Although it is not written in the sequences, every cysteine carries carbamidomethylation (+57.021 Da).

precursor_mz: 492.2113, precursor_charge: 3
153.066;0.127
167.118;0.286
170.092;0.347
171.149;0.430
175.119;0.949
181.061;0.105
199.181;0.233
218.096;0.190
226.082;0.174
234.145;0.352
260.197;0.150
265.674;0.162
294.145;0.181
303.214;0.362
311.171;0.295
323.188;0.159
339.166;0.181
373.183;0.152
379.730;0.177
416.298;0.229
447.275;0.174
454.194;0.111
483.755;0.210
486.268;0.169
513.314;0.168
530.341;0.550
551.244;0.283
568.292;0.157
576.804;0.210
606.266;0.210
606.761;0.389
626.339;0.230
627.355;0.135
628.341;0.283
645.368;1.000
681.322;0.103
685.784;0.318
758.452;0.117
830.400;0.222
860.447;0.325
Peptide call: NMQWD[-18.0106]HCTSVSK
Conf.: 0.35
Neutral mass: 1473.612 Da
Annotation:
234.145  y2
681.322  y6
551.244  y9²⁺
454.194  y11³⁺
606.266  y10-H2O²⁺
606.761  y10-NH3²⁺
218.096  a2

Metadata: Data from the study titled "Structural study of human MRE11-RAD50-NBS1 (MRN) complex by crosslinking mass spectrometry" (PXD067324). The sample originates from Homo sapiens. Experimental condition: material: purified recombinant MRN complex with ATM and DNA; strain: Expi293F (expression host); treatment: BS3 crosslinking with 80 bp dsDNA, ATP and ATM; extract: in-gel trypsin digest. Protease used: trypsin. Recorded on Orbitrap Exploris 480. The software merged each recognised isotope cluster into one peak at charge 1.